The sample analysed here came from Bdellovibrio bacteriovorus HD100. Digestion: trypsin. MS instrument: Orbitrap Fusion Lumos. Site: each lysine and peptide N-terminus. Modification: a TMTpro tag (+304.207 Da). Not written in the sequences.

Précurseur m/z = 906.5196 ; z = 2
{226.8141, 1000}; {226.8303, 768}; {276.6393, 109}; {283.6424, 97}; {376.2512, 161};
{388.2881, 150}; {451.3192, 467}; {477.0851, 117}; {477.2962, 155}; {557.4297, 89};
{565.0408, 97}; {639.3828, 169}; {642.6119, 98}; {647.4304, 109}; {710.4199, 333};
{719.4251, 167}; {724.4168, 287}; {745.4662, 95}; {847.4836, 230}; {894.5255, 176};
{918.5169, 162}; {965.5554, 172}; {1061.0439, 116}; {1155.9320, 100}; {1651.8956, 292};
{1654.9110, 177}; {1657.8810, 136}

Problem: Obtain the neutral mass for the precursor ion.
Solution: Taking the proton mass 1.00728 off the m/z and then multiplying by 2 gives 1811.025 Da.

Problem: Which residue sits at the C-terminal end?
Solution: Lysine, symbol K.

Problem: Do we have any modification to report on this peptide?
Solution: No modifications to list.

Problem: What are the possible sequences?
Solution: ATLEQAGLSADK - almost certain

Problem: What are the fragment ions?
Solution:
- 451.3192: y1 +K
- 724.4168: y4 +SAD
- 894.5255: y6 +GL
- 965.5554: y7 +A
- 376.2512: b1 +A
- 477.2962: b2 +T
- 719.4251: b4 +LE
- 847.4836: b5 +Q
- 918.5169: b6 +A

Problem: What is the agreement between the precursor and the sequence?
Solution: The calculated m/z equals 906.5216; accordingly, the error equals -2.2 ppm.

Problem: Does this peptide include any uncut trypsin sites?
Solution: None were missed.

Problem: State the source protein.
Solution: AtoB protein (atoB, Q6MQQ6), residues 36 to 47.

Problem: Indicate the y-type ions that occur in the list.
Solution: y1, y4, y6 and y7.